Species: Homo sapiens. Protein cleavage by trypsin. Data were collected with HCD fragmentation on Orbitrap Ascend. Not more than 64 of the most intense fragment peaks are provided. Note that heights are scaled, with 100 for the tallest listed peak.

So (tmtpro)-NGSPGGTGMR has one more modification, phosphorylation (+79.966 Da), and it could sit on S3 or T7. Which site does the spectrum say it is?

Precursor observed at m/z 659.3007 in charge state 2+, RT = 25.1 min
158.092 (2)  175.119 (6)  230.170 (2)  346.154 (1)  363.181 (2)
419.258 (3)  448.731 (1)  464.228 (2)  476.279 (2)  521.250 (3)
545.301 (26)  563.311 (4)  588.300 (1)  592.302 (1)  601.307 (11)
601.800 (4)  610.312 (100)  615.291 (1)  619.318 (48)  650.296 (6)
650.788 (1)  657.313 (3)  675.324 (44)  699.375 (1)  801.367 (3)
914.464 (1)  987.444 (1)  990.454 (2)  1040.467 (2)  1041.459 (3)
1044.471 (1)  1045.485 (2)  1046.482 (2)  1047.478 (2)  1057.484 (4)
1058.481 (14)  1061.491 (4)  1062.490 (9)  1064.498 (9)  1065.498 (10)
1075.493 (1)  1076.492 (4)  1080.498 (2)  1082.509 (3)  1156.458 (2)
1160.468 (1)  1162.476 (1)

Modified at S3: (tmtpro)-NGS(ph)PGGTGMR. S3 accounts for y4 at 464.228, y5 at 521.250 and y7 at 675.324, which T7 cannot do.

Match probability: 0.99
Identified fragments:
610.31 p-H3PO4^2+
675.32 y7
545.30 b3-H3PO4
175.12 y1
650.30 p-H2O^2+
657.31 y7-H2O
419.26 b1
801.37 y9-H3PO4
521.25 y5
363.18 y3
476.28 b2
158.09 y1-NH3
464.23 y4
914.46 b8-H3PO4
699.38 b5-H3PO4
346.15 y3-NH3
650.79 p-NH3^2+